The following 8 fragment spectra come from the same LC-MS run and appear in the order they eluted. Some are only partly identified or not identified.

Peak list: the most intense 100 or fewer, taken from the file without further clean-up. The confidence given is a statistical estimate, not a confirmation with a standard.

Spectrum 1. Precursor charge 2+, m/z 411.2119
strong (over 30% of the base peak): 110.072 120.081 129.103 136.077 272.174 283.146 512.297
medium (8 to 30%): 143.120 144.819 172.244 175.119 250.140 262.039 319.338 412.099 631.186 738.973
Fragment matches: 175.12: y1
Top hit: KAGESSSR (0.55)
Neutral mass: 820.409 Da

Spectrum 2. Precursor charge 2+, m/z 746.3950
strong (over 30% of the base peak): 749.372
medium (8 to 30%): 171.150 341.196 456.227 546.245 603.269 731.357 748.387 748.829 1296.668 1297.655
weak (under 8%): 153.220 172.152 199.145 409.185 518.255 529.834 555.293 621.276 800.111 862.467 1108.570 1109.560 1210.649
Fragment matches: no assignments
Top hit: no confident match
Neutral mass: 1490.775 Da

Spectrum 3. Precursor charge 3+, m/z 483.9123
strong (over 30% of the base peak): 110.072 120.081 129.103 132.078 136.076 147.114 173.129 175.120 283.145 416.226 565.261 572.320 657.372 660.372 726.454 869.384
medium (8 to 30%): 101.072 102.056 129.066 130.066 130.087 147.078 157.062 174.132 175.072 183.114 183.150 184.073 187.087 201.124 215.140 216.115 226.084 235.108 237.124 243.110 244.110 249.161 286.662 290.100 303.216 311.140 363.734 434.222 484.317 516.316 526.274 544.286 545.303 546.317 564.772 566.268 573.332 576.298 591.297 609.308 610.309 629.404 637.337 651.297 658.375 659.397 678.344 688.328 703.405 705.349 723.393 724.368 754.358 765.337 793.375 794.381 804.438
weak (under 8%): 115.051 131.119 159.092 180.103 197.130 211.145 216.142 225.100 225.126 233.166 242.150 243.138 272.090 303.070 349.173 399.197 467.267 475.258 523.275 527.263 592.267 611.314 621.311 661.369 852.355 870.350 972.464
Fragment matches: 175.12: y1, 303.22: y2, 475.26: y4, 572.32: y5, 286.66: y5 2+, 765.34: b6, 197.13: b2-CH4SO, 102.06: imm. E, 120.08: imm. F
Top hit: IM(ox)FENNIPGDKR (0.90)
Chemical formula: C62H100N18O20S | Precursor error: +4.7 ppm | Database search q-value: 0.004 | Neutral mass: 1448.715 Da
Likely interfering peptide: SSDIMQMR [z=2] - 175.07: b2, 290.10: b3, 434.22: y3, 565.26: y4, 678.34: y5, 793.38: y6

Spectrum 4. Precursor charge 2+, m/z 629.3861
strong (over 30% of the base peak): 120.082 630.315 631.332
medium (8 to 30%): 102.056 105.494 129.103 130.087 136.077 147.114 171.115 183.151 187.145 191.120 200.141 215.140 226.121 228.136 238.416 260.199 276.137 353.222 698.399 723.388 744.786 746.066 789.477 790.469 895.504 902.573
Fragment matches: no assignments
Top hit: not identified
Neutral mass: 1256.758 Da

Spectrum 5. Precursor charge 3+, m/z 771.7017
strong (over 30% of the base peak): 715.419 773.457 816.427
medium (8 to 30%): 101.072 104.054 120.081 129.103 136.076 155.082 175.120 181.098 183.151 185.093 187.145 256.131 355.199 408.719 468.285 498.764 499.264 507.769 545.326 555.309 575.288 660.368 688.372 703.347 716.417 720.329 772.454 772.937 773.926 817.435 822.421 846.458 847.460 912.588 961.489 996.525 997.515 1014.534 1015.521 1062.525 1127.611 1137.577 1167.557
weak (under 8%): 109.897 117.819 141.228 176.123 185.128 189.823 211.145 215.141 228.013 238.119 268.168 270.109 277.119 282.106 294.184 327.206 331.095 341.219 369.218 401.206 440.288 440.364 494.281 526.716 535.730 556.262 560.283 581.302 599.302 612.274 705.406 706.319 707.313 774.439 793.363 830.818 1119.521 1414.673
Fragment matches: no assignments
Top hit: unidentified
Neutral mass: 2312.083 Da

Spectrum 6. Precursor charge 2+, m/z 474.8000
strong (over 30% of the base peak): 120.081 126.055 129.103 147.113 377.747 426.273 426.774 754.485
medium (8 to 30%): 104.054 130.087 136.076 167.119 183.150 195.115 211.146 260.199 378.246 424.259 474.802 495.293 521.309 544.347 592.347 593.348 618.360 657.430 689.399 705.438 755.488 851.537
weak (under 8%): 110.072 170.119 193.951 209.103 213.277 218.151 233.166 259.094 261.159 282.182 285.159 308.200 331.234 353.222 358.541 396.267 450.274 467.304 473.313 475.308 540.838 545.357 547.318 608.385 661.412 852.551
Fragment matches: 147.11: y1, 260.20: y2, 331.23: y3, 618.36: b5, 689.40: b6, 129.10: y1-H2O, 130.09: y1-NH3, 474.80: p 2+, 120.08: imm. F, 475.31: p 2+ 13C
Top hit: KKDVFALK (0.30)
Neutral mass: 947.585 Da

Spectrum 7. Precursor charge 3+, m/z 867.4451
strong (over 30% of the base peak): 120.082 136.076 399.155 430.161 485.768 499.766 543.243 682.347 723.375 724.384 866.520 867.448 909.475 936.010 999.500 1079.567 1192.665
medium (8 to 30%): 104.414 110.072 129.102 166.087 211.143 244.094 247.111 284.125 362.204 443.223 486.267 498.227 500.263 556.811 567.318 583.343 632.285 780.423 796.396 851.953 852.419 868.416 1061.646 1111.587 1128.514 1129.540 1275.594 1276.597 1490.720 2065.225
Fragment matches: 362.20: y4, 723.38: y7, 852.42: y8, 999.50: y9, 1128.51: y10, 1275.59: y11, 247.11: b2, 443.22: b8 2+, 499.77: b9 2+, 1111.59: b10, 129.10: y1-H2O, 724.38: b7-CH4SO, 867.45: p 3+, 120.08: imm. F, 136.08: imm. Y, 500.26: b9 2+ 13C, 1276.60: y11 13C
Top hit: VM(ox)AMKPNPIILTFEFEPTYTGGK (0.85)
Chemical formula: C120H186N26O34S2 | Precursor error: +2.6 ppm | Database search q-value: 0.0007 | Neutral mass: 2599.313 Da

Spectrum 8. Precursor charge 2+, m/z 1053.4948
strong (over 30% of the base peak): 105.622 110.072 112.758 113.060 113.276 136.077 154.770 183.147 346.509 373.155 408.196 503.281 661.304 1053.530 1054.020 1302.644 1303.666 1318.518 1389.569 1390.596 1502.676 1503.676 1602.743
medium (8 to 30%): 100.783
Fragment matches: no assignments
Top hit: no peptide assigned
Neutral mass: 2104.975 Da

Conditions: Biological source: Saccharomyces cerevisiae. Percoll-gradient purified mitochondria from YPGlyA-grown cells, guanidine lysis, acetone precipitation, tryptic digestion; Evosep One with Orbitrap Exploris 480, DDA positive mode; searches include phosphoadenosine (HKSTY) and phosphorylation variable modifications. Protease for the digest: trypsin. Frag. method: HCD.